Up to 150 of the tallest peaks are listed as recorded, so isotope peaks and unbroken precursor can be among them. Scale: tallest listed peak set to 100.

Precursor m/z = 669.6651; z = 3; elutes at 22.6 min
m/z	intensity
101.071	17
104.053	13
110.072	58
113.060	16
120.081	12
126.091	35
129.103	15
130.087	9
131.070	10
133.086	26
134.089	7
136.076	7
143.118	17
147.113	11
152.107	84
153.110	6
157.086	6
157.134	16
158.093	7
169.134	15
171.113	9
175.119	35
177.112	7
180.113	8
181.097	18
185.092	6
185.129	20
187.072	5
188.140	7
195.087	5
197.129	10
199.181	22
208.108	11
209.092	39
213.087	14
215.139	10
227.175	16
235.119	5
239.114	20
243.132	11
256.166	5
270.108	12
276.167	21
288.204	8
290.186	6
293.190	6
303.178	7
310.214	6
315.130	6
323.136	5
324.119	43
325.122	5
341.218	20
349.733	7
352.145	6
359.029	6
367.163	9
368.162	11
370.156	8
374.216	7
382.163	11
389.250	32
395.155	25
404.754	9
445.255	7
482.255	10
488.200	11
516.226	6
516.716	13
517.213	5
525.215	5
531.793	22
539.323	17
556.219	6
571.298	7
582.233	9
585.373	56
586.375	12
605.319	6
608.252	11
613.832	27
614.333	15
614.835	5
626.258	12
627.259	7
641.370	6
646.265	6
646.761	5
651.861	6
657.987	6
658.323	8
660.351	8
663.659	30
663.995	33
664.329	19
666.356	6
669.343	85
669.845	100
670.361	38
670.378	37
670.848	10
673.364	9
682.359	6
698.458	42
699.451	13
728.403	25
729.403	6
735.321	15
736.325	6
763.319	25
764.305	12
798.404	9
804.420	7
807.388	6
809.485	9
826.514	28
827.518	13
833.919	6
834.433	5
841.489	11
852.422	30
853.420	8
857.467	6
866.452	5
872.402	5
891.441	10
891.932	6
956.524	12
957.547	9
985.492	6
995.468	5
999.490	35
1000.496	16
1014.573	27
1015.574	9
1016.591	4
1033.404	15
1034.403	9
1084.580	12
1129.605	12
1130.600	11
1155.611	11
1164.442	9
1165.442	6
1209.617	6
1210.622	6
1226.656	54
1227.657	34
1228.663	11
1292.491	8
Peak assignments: a1+ = 101.071; M immonium = 104.053; H immonium = 110.072; y1-NH3+ = 158.093; y1+ = 175.119; int(PD-CO) = 185.092; int(DA) = 187.072; int(IT-H2O) = 197.129; b2-H2O+ = 208.108; b2-NH3+ = 209.092; int(PD) = 213.087; int(IT) = 215.139; int(HP) = 235.119; int(TH) = 239.114; int(PDG) = 270.108; y2+ = 276.167; y4++ = 293.190; int(IK[+68.0262]) = 310.214; b3-H2O+ = 323.136; b3-NH3+ = 324.119; b3-NH3+ M+1 = 325.122; y5-NH3++ = 341.218; y5++ = 349.733; int(MTH-H2O) = 352.145; int(MTH) = 370.156; b7-H2O++ = 382.163; y3+ = 389.250; b4-NH3+ = 395.155; y6-H2O++ = 404.754; b9-H2O++ = 488.200; b10-H2O++ = 516.716; b10-H2O++ M+1 = 517.213; b5-H2O+ = 525.215; b11-H2O++ = 582.233; y4+ = 585.373; y4+ M+1 = 586.375; y10-NH3++ = 605.319; y10++ = 613.832; y10++ M+1 = 614.333; y10++ M+2 = 614.835; b6-H2O+ = 626.258; b6-H2O+ M+1 = 627.259; b12-H2O++ = 646.265; b12-H2O++ M+1 = 646.761; p-H2O+++ = 663.659; p-H2O+++ M+1 = 663.995; p-H2O+++ M+2 = 664.329; y11-H2O++ = 673.364; y11++ = 682.359; y5+ = 698.458; b7-H2O+ = 763.319; b7-NH3+ = 764.305; y13++ = 798.404; y6-NH3+ = 809.485; y6+ = 826.514; y6+ M+1 = 827.518; y14++ = 833.919; y15++ = 891.441; y7+ = 957.547; y8+ = 1014.573; y8+ M+1 = 1015.574; b10-NH3+ = 1033.404; b10-NH3+ M+1 = 1034.403; y9+ = 1129.605; y9+ M+1 = 1130.600; b11-NH3+ = 1164.442; b11-NH3+ M+1 = 1165.442; y10+ = 1226.656; y10+ M+1 = 1227.657; y10+ M+2 = 1228.663
Peptide matches:
1) QPDAMTHPDGMQIK[+68.0262]ITR [0.99]
Elemental formula: C85H139N25O27S2
Monoisotopic mass: 2005.9714 Da
Explained intensity: 49%
Backbone bonds with an ion: 14 of 16
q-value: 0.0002
Taxon: Escherichia coli

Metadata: Organism: Escherichia coli. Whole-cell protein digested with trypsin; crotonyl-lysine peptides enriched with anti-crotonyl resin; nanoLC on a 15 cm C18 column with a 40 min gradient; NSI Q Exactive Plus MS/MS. Conditions of this sample: material: whole-cell protein; genotype: wild type; extract: crotonyl-lysine peptide enrichment. For digestion, trypsin was used. Tandem mass spectra were obtained by HCD.